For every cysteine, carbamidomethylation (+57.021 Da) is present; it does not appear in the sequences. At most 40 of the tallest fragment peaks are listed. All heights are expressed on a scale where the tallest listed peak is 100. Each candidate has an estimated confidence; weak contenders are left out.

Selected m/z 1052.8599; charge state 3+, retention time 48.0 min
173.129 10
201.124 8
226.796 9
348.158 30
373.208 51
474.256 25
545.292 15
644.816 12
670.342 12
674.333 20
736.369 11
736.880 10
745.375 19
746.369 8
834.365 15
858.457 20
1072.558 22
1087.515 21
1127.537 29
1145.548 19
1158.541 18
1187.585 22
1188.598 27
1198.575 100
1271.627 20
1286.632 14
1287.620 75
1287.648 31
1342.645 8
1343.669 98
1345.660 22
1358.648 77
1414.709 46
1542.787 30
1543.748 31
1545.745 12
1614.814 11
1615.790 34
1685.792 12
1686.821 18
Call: TVM[+15.9949]VTGDNPLTAAAIAAEAGVDDVLAEATPEK [secure]
Modified residues: oxidation on M3 | Chemical formula: C134H222N34O51S | Calculated monoisotopic mass: 3155.5544 Da | Matched intensity: 75% | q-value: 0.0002 | Measured neutral mass: 3155.558 Da | Stretches of unproven order: T1-V2, V4-N8, P9-T11, I15-A16, D23-V24, P30-K32
Peak labels: b12-H2O (1198.575), y13 (1343.669), b14 (1358.648), b13 (1287.620), y3 (373.208), y14 (1414.709), y15 (1543.748), b3 (348.158), b16 (1542.787), b11-H2O (1127.537), y11 iso1 (1188.598), y4 (474.256), y10 (1072.558), y11 (1187.585), y8 (858.457), y6 (674.333), y7 (745.375), b11 (1145.548), b8 (834.365), y5 (545.292), y12 (1286.632), a2 (173.129), b2 (201.124)

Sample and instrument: The protease here was trypsin. MS/MS acquired on Orbitrap Exploris 240.